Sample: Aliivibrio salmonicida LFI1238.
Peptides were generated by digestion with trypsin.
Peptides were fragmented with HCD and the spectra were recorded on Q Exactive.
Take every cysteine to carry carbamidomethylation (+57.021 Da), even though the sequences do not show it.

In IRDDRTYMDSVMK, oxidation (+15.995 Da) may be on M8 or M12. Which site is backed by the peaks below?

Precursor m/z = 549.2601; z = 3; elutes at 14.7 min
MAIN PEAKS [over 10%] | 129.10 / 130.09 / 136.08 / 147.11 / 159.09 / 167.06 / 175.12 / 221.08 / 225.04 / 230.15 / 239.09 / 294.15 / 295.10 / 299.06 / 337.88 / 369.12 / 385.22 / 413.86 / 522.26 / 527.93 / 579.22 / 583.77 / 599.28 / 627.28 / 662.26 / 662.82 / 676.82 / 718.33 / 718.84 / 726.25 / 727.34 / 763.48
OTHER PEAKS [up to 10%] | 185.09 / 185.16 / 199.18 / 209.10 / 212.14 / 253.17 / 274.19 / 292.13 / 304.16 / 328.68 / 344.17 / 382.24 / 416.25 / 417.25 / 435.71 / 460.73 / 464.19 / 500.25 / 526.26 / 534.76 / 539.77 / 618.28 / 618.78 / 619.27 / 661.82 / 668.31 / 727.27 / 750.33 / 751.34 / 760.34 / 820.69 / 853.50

M12, not M8, is consistent with b9^2+ at 583.77, b10^2+ at 627.28 and b11^2+ at 676.82. The modification lies on M12, hence IRDDRTYMDSVM[+15.9949]K.

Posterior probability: 0.99
Marked peaks: y1 = 147.11, y2 = 294.15, b3 = 385.22, b4 = 500.25, b5^2+ = 328.68, b7^2+ = 460.73, b8^2+ = 526.26, b9^2+ = 583.77, b10^2+ = 627.28, b11^2+ = 676.82, b12^2+ = 750.33, y1-H2O = 129.10, y1-NH3 = 130.09, y2-CH4SO = 230.15, y4-CH4SO = 416.25, b2-NH3 = 253.17, b10-H2O^2+ = 618.28, b11-NH3^2+ = 668.31, precursor-CH4SO^3+ = 527.93, imm(Y) = 136.08, b10-H2O^2+ isotope = 618.78